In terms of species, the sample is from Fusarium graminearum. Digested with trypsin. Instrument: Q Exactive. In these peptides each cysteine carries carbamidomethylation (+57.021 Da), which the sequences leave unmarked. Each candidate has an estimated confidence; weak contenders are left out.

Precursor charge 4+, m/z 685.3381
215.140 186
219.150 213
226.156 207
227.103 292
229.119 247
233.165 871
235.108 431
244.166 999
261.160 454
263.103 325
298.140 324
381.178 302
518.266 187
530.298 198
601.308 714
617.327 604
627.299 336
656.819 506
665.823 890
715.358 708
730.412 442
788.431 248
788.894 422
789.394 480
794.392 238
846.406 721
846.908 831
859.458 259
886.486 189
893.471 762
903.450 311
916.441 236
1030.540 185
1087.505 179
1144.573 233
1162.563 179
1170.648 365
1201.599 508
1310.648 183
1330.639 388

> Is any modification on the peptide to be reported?
No modification to report.

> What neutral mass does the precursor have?
M = (m/z − 1.00728) × 4 = 2737.323 Da.

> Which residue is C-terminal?
It is lysine (K).

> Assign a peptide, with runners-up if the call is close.
LFTSSPEATLDFVEGGGHYLSATNPK - 0.99

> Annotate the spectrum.
mz,ion
215.140,int TL
226.156,y2-H2O
227.103,int PE
229.119,int LD
233.165,a2
235.108,int DF-CO
244.166,y2
261.160,b2
263.103,int DF
298.140,int PEA
518.266,b5-H2O
530.298,y5
601.308,y12++
617.327,y6
627.299,int PEATLD
656.819,y13-H2O++
665.823,y13++
715.358,y14++
730.412,y7
788.894,y15++
789.394,y15++ M+1
846.406,y16++
846.908,y16++ M+1
893.471,y8
916.441,b9-H2O
1030.540,y9
1144.573,y11
1162.563,b11
1201.599,y12
1330.639,y13

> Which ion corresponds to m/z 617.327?
m/z 617.327 represents y6, namely the last 6 residues (SATNPK), charge 1+.

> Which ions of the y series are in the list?
y2, y5, y6, y7, y8, y9, y11, y12, y13, y14, y15 and y16.